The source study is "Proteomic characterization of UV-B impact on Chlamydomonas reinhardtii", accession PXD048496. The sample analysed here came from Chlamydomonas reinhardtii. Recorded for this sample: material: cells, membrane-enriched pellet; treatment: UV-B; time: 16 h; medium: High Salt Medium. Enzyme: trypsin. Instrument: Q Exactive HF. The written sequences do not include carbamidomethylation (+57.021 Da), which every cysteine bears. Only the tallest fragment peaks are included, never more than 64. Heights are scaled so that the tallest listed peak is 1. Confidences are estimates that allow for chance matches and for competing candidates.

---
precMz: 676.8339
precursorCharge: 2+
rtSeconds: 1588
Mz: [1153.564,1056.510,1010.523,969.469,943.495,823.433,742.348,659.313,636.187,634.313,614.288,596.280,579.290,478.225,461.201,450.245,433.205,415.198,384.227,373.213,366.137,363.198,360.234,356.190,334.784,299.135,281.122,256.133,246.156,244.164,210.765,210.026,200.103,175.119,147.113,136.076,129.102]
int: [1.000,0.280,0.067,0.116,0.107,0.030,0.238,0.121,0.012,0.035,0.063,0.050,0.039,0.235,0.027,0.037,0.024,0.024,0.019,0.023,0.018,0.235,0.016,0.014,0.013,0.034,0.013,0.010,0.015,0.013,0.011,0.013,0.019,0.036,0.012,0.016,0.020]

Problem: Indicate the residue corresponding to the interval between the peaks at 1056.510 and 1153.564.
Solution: The spacing comes out at 97.054. That corresponds to proline (P), residue mass 97.053.

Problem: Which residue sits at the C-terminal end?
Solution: That is arginine (R).

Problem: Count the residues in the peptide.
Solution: A total of 12 residues.

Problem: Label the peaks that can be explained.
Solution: 175.119 = y1 | 246.156 = y2 | 450.245 = y4 | 579.290 = y5 | 742.348 = y6 | 969.469 = y8 | 1056.510 = y9 | 1153.564 = y10 | 200.103 = b2 | 281.122 = int. PSN-18 | 299.135 = int. PSN | 136.076 = Y immonium

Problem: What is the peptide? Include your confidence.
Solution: AQPSNIYEFGAR
Probability correct: 99%
Alternative assignments: none found

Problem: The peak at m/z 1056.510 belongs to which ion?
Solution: The ion y9 gives the peak at m/z 1056.510; it corresponds to the last 9 residues (SNIYEFGAR), charge 1+.

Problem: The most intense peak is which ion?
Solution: The signal at m/z 1153.564 is annotated y10: the last 10 residues (PSNIYEFGAR), charge 1+.